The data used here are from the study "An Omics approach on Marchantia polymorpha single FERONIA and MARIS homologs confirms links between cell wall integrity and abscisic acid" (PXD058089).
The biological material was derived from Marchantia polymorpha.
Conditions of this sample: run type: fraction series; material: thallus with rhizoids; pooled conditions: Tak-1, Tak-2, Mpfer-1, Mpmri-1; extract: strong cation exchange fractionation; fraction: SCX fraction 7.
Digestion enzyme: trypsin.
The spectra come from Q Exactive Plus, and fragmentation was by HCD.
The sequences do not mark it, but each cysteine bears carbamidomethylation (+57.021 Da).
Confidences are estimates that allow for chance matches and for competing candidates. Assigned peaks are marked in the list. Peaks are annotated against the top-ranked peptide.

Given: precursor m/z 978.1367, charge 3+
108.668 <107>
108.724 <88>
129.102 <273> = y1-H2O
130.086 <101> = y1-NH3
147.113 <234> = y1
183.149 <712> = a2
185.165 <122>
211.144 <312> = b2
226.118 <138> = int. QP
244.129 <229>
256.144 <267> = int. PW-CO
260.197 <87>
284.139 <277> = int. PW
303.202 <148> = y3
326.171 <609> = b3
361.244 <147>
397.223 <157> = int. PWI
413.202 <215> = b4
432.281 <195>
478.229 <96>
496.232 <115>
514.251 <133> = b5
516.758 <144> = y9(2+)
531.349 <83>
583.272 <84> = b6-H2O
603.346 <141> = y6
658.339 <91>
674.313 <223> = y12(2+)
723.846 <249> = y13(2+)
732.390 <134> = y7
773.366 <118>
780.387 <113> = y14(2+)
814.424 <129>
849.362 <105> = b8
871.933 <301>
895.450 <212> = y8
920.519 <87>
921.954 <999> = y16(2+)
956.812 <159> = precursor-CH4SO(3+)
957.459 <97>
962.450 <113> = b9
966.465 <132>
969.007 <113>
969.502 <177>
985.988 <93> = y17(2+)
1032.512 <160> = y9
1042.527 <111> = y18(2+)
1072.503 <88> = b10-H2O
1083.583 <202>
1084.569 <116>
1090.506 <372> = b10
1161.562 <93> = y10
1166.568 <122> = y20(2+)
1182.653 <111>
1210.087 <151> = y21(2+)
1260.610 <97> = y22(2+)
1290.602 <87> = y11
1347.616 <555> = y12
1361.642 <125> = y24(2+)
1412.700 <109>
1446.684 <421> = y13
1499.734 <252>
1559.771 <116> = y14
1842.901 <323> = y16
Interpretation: PLDSTSTM[Oxidation]LQPWIVGEEHYETAQGVK [very high, 99%]
Chemical formula: C129H198N32O44S | Calculated mass: 2931.3960 Da | Precursor error: -2.6 ppm | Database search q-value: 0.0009 | Taxon: Marchantia polymorpha | Cleavage: one end was not made by the enzyme | Residues whose order the peaks leave open: P1-L2, T7-M8, P11-W12, T21-Q23, G24-V25